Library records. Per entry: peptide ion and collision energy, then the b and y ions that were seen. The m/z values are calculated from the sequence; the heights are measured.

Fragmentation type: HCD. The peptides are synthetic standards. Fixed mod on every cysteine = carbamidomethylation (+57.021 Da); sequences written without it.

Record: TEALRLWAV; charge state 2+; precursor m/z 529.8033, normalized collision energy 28
```
(118.086, 16) <y1>
(189.123, 22) <y2>
(231.098, 46) <b2>
(302.135, 11) <b3>
(342.706, 1) <b6++>
(375.203, 3) <y3>
(415.219, 1) <b4>
(435.745, 6) <b7++>
(471.264, 13) <b8++>
(571.320, 8) <b5>
(644.388, 11) <y5>
(684.404, 14) <b6>
(757.472, 18) <y6>
(828.509, 100) <y7>
(870.483, 32) <b7>
(941.520, 25) <b8>
(957.552, 7) <y8>
```

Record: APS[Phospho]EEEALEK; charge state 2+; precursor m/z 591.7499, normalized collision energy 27
```
(147.113, 9) <y1>
(169.097, 13) <b2>
(276.155, 7) <y2>
(336.096, 3) <b3>
(389.239, 5) <y3>
(460.277, 7) <y4>
(556.231, 100) <y9++>
(589.319, 9) <y5>
(594.181, 2) <b5>
(718.362, 11) <y6>
(723.223, 4) <b6>
(794.260, 3) <b7>
(847.404, 8) <y7>
(907.344, 2) <b8>
(1014.403, 15) <y8>
(1036.387, 2) <b9>
```

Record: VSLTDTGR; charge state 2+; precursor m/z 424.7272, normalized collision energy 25
```
(175.119, 1) <y1>
(187.108, 45) <b2>
(232.140, 2) <y2>
(275.135, 1) <y5++>
(300.192, 2) <b3>
(331.677, 17) <y6++>
(333.188, 24) <y3>
(375.193, 2) <y7++>
(401.239, 3) <b4>
(448.215, 36) <y4>
(549.263, 100) <y5>
(662.347, 89) <y6>
(749.379, 81) <y7>
```

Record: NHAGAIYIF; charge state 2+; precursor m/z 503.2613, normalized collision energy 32
```
(166.086, 50) <y1>
(252.109, 19) <b2>
(279.170, 16) <y2>
(323.146, 13) <b3>
(380.168, 7) <b4>
(451.205, 40) <b5>
(564.289, 100) <b6>
(727.352, 91) <b7>
(840.436, 9) <b8>
```

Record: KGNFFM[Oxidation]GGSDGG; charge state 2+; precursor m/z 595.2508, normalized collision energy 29
```
(133.061, 82) <y2>
(248.088, 29) <y3>
(300.167, 8) <b3>
(371.173, 11) <b6++>
(399.684, 23) <b7++>
(447.235, 39) <b4>
(449.163, 32) <y6>
(529.224, 8) <b10++>
(557.735, 8) <b11++>
(594.303, 41) <b5>
(596.198, 15) <y7>
(741.339, 81) <b6>
(743.266, 10) <y8>
(798.360, 30) <b7>
(855.382, 65) <b8>
(942.414, 51) <b9>
(1057.441, 100) <b10>
```

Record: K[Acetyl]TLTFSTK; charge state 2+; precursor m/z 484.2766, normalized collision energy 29
```
(147.113, 14) <y1>
(248.160, 10) <y2>
(272.160, 37) <b2>
(317.184, 2) <b5++>
(335.193, 18) <y3>
(385.245, 7) <b3>
(482.261, 18) <y4>
(486.292, 5) <b4>
(583.309, 40) <y5>
(696.393, 100) <y6>
(797.440, 70) <y7>
(821.440, 2) <b7>
```